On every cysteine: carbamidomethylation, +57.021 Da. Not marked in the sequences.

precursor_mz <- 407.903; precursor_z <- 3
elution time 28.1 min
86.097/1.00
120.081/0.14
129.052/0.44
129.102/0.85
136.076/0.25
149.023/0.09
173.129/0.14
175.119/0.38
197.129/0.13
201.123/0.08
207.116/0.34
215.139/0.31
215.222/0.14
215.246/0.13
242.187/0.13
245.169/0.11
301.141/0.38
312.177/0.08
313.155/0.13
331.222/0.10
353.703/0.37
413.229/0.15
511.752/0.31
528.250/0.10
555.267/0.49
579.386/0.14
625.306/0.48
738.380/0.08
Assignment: ELLKLPDTHR
Reliability: firm
Mods: none | Formula: C54H92N16O16 | Calculated mass: 1220.6877 Da | Explained intensity: 44% | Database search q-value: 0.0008 | Measured neutral mass: 1220.687 Da | Stretches of unproven order: E1-K4
Peak annotations: 86.097 [immonium L/I], 175.119 [y1], 207.116 [y3++], 215.139 [a2], 242.187 [int(LK)], 312.177 [y2], 313.155 [y5++], 413.229 [y3], 528.250 [y4], 579.386 [b5-H2O], 625.306 [y5], 738.380 [y6]

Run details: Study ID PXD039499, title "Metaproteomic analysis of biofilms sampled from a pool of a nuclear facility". Recorded for this sample: organism: biofilm bacterial community (Sphingomonas, Caulobacter, Acidovorax); material: biofilm scraped from pool wall; setting: storage pool for radioactive materials in a nuclear facility. Digestion: trypsin. Instrument of acquisition: Q Exactive HF.